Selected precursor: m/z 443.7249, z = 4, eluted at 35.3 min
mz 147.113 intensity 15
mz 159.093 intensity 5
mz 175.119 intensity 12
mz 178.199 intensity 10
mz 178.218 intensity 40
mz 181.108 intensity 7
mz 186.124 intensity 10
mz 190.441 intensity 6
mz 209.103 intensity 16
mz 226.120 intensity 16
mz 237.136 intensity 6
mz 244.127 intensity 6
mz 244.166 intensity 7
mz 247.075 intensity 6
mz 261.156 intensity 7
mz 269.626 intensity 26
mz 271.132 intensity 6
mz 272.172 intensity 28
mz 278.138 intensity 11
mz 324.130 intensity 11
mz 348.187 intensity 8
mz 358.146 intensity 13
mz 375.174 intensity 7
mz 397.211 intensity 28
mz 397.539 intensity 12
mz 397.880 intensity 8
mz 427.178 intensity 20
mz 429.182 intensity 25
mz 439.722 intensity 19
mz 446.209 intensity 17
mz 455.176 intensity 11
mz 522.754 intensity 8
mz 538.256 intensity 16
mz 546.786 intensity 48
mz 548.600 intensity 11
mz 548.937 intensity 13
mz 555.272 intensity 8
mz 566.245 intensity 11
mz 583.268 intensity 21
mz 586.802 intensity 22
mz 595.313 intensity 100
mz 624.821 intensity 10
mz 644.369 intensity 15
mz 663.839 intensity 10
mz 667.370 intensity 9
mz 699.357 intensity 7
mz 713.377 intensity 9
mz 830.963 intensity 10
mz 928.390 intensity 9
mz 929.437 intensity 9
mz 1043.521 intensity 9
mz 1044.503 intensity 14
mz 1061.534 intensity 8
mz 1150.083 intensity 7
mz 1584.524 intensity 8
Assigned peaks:
y(1)+	147.113
y(2)+	261.156
y(3)+	348.187
y(9)++	546.786
y(10)++	595.313
y(10)+++	397.211
y(11)++	663.839
y(12)++	699.357
y(14)+++	548.600
b(3)+	375.174
b(4)+	446.209
b(5)+	583.268
y(2)-NH3+	244.127
y(10)-NH3++	586.802
b(3)-NH3+	358.146
b(4)-NH3+	429.182
b(5)-NH3+	566.245
a(5)+	555.272
internal AH-CO	181.108
internal AH	209.103
internal MD	247.075
internal DAH	324.130
y(14)+++ M+1	548.937
Likeliest peptide: KMDAHPPRLFAC[Carbamidomethyl]SNK, confident
Mods: carbamidomethylation on C12; Error: +2.7 ppm; Bond coverage: 8 of 14; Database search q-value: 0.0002; Order not shown by the fragments: M2-D3, P7-C12

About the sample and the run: Source organism: Macaca mulatta. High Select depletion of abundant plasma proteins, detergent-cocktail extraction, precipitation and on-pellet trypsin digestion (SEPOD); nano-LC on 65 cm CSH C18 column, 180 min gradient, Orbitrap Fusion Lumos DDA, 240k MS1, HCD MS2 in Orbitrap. Recorded for this sample: material: depleted plasma; health: cortical injury of primary motor cortex; time: 14 days after injury (before second infusion). Proteins were digested with trypsin. MS/MS on Orbitrap Fusion Lumos, fragmentation by HCD.